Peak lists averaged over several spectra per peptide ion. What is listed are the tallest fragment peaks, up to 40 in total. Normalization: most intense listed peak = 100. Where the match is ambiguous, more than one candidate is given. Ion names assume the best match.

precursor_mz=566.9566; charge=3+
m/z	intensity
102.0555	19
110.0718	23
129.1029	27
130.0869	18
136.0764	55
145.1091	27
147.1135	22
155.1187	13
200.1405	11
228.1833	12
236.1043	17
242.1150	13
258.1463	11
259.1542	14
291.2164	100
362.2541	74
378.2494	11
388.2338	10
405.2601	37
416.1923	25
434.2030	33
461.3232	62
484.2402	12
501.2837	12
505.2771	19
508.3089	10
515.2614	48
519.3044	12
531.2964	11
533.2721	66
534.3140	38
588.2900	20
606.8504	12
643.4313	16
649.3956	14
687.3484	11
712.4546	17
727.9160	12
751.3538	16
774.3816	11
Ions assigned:
y1	291.2164
y2	362.2541
y3	461.3232
b3	434.2030
b4	533.2721
b6	687.3484
b7	774.3816
y5-H3PO4	643.4313
b3-H2O	416.1923
b4-H2O	515.2614
a4	505.2771
internal-PGS	242.1150
cleaved tag	145.1091
Call: [iTRAQ4plex]-DSSVPGSPSS[Phospho]IVAK[iTRAQ4plex] (possible); else [iTRAQ4plex]-DSSVPGSPS[Phospho]SIVAK[iTRAQ4plex] (unlikely); else [iTRAQ4plex]-DSSVPGS[Phospho]PSSIVAK[iTRAQ4plex] (unlikely)

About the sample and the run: The sample was sourced from Plasmodium falciparum. Frag. method: HCD.